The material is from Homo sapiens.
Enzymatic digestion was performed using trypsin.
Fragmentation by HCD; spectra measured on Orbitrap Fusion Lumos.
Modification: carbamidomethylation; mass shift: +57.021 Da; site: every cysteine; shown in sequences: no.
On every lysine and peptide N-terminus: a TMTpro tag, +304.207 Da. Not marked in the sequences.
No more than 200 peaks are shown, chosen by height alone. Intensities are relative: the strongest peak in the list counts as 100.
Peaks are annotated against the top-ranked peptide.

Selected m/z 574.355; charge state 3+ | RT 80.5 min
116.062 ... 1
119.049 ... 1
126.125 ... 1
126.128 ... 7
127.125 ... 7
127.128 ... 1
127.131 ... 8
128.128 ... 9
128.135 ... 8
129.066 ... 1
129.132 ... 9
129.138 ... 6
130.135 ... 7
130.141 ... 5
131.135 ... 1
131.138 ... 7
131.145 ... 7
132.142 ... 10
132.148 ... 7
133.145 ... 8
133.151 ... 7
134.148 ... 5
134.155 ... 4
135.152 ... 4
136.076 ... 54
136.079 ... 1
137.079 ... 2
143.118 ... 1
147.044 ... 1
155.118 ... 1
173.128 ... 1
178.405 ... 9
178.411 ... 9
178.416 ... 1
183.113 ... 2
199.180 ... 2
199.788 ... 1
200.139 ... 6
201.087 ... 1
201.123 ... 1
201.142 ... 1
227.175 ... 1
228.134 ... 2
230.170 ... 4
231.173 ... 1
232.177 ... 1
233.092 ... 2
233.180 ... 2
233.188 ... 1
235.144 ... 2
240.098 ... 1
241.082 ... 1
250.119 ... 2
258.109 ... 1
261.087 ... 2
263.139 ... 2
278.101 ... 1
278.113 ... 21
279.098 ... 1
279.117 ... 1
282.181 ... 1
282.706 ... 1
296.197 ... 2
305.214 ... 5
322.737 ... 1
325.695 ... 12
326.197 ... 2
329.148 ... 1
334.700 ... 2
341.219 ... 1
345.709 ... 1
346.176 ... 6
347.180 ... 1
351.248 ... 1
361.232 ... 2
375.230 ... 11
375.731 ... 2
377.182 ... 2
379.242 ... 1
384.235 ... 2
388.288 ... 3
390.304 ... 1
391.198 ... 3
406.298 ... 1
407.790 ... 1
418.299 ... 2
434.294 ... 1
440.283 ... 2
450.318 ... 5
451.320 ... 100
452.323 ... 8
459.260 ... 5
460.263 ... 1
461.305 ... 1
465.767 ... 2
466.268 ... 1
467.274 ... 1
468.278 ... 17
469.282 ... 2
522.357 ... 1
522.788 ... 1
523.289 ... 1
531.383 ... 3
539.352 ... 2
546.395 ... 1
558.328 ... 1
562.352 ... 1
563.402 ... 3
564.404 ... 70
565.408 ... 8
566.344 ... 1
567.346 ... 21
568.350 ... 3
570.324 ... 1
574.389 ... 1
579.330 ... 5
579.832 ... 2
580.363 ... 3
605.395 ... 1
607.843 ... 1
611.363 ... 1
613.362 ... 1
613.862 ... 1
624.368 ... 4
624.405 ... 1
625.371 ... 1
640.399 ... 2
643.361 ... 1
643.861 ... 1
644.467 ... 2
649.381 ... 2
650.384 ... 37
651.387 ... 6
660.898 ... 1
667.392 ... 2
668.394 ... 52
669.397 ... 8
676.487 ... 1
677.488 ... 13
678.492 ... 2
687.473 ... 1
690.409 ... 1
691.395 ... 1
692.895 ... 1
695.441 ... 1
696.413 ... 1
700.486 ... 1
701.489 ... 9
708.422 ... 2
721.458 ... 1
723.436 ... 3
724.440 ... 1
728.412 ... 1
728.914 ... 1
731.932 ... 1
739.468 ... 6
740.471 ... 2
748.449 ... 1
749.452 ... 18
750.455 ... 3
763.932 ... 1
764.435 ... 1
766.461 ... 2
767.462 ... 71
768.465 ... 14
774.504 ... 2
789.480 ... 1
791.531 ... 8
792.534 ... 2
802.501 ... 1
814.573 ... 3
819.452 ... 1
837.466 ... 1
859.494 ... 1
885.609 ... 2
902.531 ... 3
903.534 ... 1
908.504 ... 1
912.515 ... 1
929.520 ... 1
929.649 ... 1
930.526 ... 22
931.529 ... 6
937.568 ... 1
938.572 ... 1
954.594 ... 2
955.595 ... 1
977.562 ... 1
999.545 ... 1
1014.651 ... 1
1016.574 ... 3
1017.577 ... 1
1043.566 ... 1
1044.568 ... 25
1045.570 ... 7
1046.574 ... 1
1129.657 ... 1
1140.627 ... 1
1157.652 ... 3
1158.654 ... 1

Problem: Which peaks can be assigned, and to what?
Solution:
reporter: 126.125
reporter: 126.128
reporter: 127.125
reporter: 127.128
reporter: 127.131
reporter: 128.128
reporter: 128.135
reporter: 129.132
reporter: 129.138
reporter: 130.135
reporter: 130.141
reporter: 131.135
reporter: 131.138
reporter: 131.145
reporter: 132.142
reporter: 132.148
reporter: 133.145
reporter: 133.151
reporter: 134.148
reporter: 134.155
reporter: 135.152
Y immonium: 136.076
Y immonium isotope: 137.079
int(VT-CO): 173.128
int(VT-H2O): 183.113
int(LI-CO): 199.180
int(NL-CO): 200.139
int(VT): 201.123
int(NL-CO) isotope: 201.142
int(LI): 227.175
int(NL): 228.134
int(VY-CO): 235.144
int(YN-CO): 250.119
int(VY): 263.139
int(YN): 278.113
int(YN) isotope: 279.117
y2++: 282.706
cleaved tag: 305.214
int(NLI): 341.219
int(VYN): 377.182
int(YNL): 391.198
y1-NH3: 434.294
a1: 440.283
y1: 451.320
y1 isotope: 452.323
b1: 468.278
b1 isotope: 469.282
a2: 539.352
y2-H2O: 546.395
y2: 564.404
y2 isotope: 565.408
b2: 567.346
b2 isotope: 568.350
a3: 640.399
b3-H2O: 650.384
b3-H2O isotope: 651.387
b3: 668.394
b3 isotope: 669.397
y3: 677.488
y3 isotope: 678.492
a4: 739.468
a4 isotope: 740.471
b4-H2O: 749.452
b4-H2O isotope: 750.455
b4: 767.462
b4 isotope: 768.465
y4-NH3: 774.504
y4: 791.531
y4 isotope: 792.534
a5: 902.531
a5 isotope: 903.534
b5-H2O: 912.515
b5: 930.526
b5 isotope: 931.529
y5-NH3: 937.568
y5-NH3 isotope: 938.572
y5: 954.594
y5 isotope: 955.595
a6: 1016.574
a6 isotope: 1017.577
b6: 1044.568
b6 isotope: 1045.570
b6 2nd isotope: 1046.574
a7: 1129.657
b7-NH3: 1140.627
b7: 1157.652
b7 isotope: 1158.654

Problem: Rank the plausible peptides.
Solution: YVTVYNLIK (99%)

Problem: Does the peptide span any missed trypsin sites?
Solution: None were missed.

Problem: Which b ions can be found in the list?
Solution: b1, b2, b3, b4, b5, b6 and b7.

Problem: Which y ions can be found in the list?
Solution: y1, y2, y3, y4 and y5.